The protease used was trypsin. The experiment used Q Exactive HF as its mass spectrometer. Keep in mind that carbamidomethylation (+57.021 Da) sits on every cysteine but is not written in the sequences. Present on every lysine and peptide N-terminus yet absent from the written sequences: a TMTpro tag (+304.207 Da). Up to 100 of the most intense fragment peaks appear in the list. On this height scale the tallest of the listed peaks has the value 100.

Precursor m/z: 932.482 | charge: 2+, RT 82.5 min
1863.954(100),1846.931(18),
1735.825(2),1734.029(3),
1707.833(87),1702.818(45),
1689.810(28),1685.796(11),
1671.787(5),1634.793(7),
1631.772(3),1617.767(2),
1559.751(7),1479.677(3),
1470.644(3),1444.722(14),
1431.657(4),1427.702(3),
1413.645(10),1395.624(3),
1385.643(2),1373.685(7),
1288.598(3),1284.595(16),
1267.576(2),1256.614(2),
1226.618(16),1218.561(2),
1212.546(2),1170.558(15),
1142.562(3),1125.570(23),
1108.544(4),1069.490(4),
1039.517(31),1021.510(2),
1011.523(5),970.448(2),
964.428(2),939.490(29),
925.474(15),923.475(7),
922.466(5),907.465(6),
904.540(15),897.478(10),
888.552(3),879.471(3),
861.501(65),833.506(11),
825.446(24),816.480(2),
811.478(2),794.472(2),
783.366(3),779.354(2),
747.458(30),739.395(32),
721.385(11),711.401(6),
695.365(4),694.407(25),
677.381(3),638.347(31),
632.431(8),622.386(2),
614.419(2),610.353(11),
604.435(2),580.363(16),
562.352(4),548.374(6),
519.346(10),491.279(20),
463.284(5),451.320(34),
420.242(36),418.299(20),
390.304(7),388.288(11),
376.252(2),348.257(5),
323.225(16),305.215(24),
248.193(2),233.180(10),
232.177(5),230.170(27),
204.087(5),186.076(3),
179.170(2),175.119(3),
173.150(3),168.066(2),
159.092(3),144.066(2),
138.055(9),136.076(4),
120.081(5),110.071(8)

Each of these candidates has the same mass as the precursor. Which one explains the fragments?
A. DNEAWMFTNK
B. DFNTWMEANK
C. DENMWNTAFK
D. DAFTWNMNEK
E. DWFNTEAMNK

Answer: D

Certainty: 0.99
Fragment matches:
451.320	y1
580.363	y2
694.407	y3
825.446	y4
939.490	y5
1125.570	y6
1226.618	y7
1373.685	y8
1444.722	y9
420.242	b1
491.279	b2
638.347	b3
739.395	b4
925.474	b5
1039.517	b6
1170.558	b7
1284.595	b8
1413.645	b9
562.352	y2-H2O
677.381	y3-NH3
922.466	y5-NH3
1108.544	y6-NH3
1427.702	y9-NH3
721.385	b4-H2O
907.465	b5-H2O
1021.510	b6-H2O
1267.576	b8-NH3
1395.624	b9-H2O
463.284	a2
610.353	a3
711.401	a4
897.478	a5
1011.523	a6
1142.562	a7
1256.614	a8
1385.643	a9
923.475	precursor-H2O^2
1863.954	precursor
120.081	imm. F
159.092	imm. W
305.215	whole tag